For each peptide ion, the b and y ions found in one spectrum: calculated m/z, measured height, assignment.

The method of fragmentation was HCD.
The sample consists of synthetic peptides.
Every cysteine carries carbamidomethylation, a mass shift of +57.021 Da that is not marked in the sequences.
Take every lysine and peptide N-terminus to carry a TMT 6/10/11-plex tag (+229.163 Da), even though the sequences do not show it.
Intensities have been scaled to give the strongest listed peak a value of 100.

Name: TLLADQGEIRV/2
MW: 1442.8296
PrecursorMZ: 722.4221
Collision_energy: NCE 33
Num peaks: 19
274.187 4 y2
331.218 31 b1
387.271 52 y3
444.302 26 b2
516.314 1 y4
557.386 26 b3
573.336 4 y5
628.423 17 b4
663.883 24 b10 2+
701.394 100 y6
743.450 96 b5
816.421 6 y7
871.509 7 b6
887.458 13 y8
928.530 6 b7
1000.542 12 y9
1057.573 26 b8
1113.626 11 y10
1170.657 4 b9

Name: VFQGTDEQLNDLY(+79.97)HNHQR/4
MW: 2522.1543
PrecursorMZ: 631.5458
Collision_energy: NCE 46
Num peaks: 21
175.119 31 y1
303.178 21 y2
329.239 100 b1
346.173 7 y5 2+
440.236 22 y3
467.688 7 y6 2+
476.307 71 b2
524.230 5 y7 2+
554.279 28 y4
581.743 4 y8 2+
604.366 27 b3
638.765 3 y9 2+
661.387 20 b4
691.338 28 y5
762.435 3 b5
877.462 10 b6
934.368 7 y6
1006.504 2 b7
1047.452 5 y7
1162.479 4 y8
1276.522 2 y9

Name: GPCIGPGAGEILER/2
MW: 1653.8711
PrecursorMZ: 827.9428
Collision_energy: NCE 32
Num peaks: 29
175.119 100 y1
287.192 61 b1
304.162 9 y2
384.244 4 b2
417.246 10 y3
471.256 2 y9 2+
499.767 1 y10 2+
530.330 41 y4
544.275 42 b3
657.359 59 b4
659.372 5 y5
684.851 10 y13 2+
714.381 47 b5
716.394 12 y6
787.431 5 y7
811.433 2 b6
844.452 4 y8
868.455 9 b7
939.492 13 b8
941.505 29 y9
996.513 6 b9
998.527 61 y10
1111.611 12 y11
1125.556 36 b10
1238.640 14 b11
1271.641 4 y12
1351.724 8 b12
1368.694 19 y13
1480.767 18 b13

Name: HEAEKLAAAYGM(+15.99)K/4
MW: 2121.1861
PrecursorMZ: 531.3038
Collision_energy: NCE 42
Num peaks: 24
184.118 3 b1 2+
248.639 13 b2 2+
262.159 4 y2 2+
284.158 18 b3 2+
290.670 3 y3 2+
348.679 22 b4 2+
351.875 100 b5 3+
367.229 20 b1
372.202 3 y4 2+
376.276 48 y1
389.569 30 b6 3+
413.248 11 b7 3+
436.927 1 b8 3+
496.272 15 b2
523.311 10 y2
527.308 75 b5 2+
567.309 8 b3
580.333 32 y3
583.850 34 b6 2+
619.369 62 b7 2+
654.887 54 b8 2+
690.406 18 b9 2+
696.351 8 b4
743.396 4 y4

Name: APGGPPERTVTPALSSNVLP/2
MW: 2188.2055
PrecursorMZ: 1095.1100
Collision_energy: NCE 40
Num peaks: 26
116.071 23 y1
229.155 9 y2
301.207 100 b1
398.260 3 b2
455.282 5 b3
512.303 20 b4
596.338 3 b10 2+
609.356 2 b5
646.862 11 b11 2+
695.388 4 b12 2+
730.907 24 b13 2+
787.449 22 b14 2+
830.965 27 b15 2+
835.451 6 b7
839.462 1 y16 2+
874.481 24 b16 2+
931.502 74 b17 2+
981.036 4 b18 2+
991.552 2 b8
1092.600 1 b9
1191.668 2 b10
1292.716 6 b11
1460.806 3 b13
1573.890 2 b14
1677.917 1 y16
1889.013 1 y19

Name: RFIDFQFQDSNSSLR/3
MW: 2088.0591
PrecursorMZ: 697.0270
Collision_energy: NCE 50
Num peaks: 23
175.119 56 y1
193.639 50 b1 2+
267.173 18 b2 2+
288.203 9 y2
323.716 9 b3 2+
375.235 6 y3
381.229 100 b4 2+
386.271 24 b1
454.763 5 b5 2+
462.267 8 y4
518.792 8 b6 2+
533.340 13 b2
576.310 5 y5
592.327 2 b7 2+
646.424 9 b3
663.342 26 y6
713.869 1 b9 2+
761.451 43 b4
778.369 7 y7
906.428 3 y8
908.519 6 b5
1036.578 4 b6
1053.496 2 y9

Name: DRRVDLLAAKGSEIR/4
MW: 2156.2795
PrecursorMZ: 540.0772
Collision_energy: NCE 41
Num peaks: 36
175.119 57 y1
251.153 2 b2 2+
288.203 100 y2
291.170 4 b5 3+
329.203 5 b3 2+
345.197 64 b1
366.559 2 b7 3+
378.738 8 b4 2+
390.238 2 b8 3+
417.246 2 y3
436.251 40 b5 2+
459.782 3 y6 2+
492.793 2 b6 2+
495.301 5 y7 2+
501.298 3 b2
504.278 2 y4
530.819 16 y8 2+
533.003 2 b10 3+
549.335 2 b7 2+
552.010 3 b11 3+
553.003 6 y13 3+
561.299 8 y5
581.021 3 b12 3+
584.854 3 b8 2+
587.361 12 y9 2+
605.037 16 y14 3+
620.372 2 b9 2+
624.035 14 b13 3+
643.903 33 y10 2+
657.399 2 b3
661.730 21 b14 3+
701.417 4 y11 2+
750.951 4 y12 2+
756.468 1 b4
829.002 3 y13 2+
1060.631 1 y8

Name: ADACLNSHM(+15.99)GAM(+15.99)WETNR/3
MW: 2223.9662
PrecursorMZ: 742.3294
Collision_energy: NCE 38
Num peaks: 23
175.119 31 y1
289.162 13 y2
301.207 11 b1
390.210 34 y3
416.234 55 b2
487.271 33 b3
519.252 24 y4
549.764 47 b8 2+
623.281 12 b9 2+
632.763 3 y10 2+
647.302 100 b4
651.792 15 b10 2+
687.311 11 b11 2+
705.331 31 y5
760.386 53 b5
760.828 3 b12 2+
852.367 7 y6
874.429 75 b6
923.404 5 y7
961.461 69 b7
980.425 28 y8
1098.520 3 b8
1127.461 5 y9

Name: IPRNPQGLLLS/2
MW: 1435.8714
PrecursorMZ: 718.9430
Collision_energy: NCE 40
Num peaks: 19
106.050 1 y1
219.134 14 y2
343.254 58 b1
404.256 9 b5 2+
440.307 1 b2
468.285 15 b6 2+
496.796 79 b7 2+
553.338 100 b8 2+
609.880 54 b9 2+
666.422 11 b10 2+
710.451 12 b4
727.435 5 y7
807.504 1 b5
935.562 4 b6
992.584 23 b7
997.579 2 y9
1094.632 63 y10
1105.668 24 b8
1218.752 11 b9

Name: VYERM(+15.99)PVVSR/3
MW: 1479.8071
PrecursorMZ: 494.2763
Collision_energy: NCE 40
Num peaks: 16
175.119 70 y1
262.151 14 y2
279.174 17 y5 2+
329.239 46 b1
361.219 32 y3
389.226 63 b4 2+
430.742 15 y7 2+
460.288 24 y4
462.744 7 b5 2+
492.302 48 b2
557.341 100 y5
560.805 3 b7 2+
610.339 1 b8 2+
621.345 55 b3
704.376 3 y6
777.446 1 b4

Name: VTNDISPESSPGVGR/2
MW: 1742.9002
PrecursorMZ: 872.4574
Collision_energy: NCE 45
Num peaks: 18
175.119 31 y1
232.140 8 y2
329.239 37 b1
331.209 4 y3
388.230 6 y4
430.286 11 b2
485.283 29 y5
544.329 10 b3
572.315 8 y6
659.347 100 y7
772.440 11 b5
788.390 1 y8
859.472 12 b6
885.442 10 y9
972.474 5 y10
1085.559 13 y11
1200.585 1 y12
1415.676 1 y14

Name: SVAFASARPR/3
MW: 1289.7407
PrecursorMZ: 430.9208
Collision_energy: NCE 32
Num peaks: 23
175.119 20 y1
214.640 1 y3 2+
250.159 6 y4 2+
272.172 21 y2
293.675 7 y5 2+
317.202 8 b1
329.193 6 y6 2+
402.727 8 y7 2+
416.271 34 b2
428.273 2 y3
438.246 11 y8 2+
487.308 100 b3
487.780 11 y9 2+
499.310 6 y4
510.295 11 b8 2+
558.822 14 b9 2+
586.342 14 y5
634.376 51 b4
657.379 13 y6
705.413 15 b5
792.445 4 b6
804.448 7 y7
875.485 6 y8

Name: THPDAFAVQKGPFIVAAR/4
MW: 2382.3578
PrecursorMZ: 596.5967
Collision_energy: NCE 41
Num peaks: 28
175.119 16 y1
234.642 5 b2 2+
246.156 3 y2
317.193 6 y3
331.218 27 b1
340.682 100 b4 2+
376.200 53 b5 2+
387.237 2 y7 2+
416.262 9 y4
449.735 16 b6 2+
468.277 65 b2
485.253 10 b7 2+
529.346 7 y5
594.377 16 y9 2+
658.406 19 y10 2+
676.414 5 y6
680.357 8 b4
707.940 19 y11 2+
743.459 19 y12 2+
751.394 6 b5
773.467 8 y7
816.993 7 y13 2+
830.488 13 y8
852.512 7 y14 2+
898.462 2 b6
910.025 3 y15 2+
969.499 2 b7
1187.746 1 y9